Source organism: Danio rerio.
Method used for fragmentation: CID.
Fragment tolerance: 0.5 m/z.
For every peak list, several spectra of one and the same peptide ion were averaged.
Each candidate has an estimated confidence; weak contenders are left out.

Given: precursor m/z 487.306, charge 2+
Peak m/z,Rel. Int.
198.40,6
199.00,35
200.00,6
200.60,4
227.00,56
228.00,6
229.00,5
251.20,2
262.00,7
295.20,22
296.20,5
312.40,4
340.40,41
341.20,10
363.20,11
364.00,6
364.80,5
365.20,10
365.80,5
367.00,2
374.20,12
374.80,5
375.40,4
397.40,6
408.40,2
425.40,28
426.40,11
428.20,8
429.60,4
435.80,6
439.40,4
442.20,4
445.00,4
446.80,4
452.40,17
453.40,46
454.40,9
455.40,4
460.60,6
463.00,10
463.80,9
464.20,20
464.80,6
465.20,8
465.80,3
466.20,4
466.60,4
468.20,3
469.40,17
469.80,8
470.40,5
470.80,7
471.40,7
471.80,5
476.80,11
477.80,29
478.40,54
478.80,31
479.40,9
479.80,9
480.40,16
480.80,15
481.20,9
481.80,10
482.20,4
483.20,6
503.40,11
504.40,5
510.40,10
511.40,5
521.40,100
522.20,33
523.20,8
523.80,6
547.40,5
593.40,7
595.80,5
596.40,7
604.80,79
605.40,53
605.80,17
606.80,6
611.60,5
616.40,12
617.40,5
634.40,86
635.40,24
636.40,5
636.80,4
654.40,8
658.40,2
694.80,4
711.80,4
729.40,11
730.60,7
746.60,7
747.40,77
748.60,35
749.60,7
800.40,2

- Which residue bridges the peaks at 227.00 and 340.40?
  The residue matching the gap of 113.40 is leucine or isoleucine (L/I), residue mass 113.08.

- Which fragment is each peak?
  y(3) +TSR = 363.20, y(4) +T = 464.20, y(5) +G = 521.40, y(6) +L = 634.40, y(7) +I = 747.40, y(7)^2 = 374.20, b(2) +LL = 227.00, b(3) +I = 340.40, b(4) +L = 453.40, b(5) +G = 510.40, b(6) +T = 611.60, y(6)-H2O = 616.40, y(7)-H2O = 729.40, b(6)-H2O = 593.40, a(2) = 199.00, a(3) = 312.40, precursor-H2O^2 = 478.40, b(4) isotope = 454.40, y(6) isotope = 635.40, y(7)-H2O isotope = 730.60, y(7) isotope = 748.60

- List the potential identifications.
  LLILGTTSR, probability 99%

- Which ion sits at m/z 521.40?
  mz=521.40; ion=y(5); description=the last 5 residues (GTTSR), charge 1+

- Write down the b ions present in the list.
  b2, b3, b4, b5 and b6.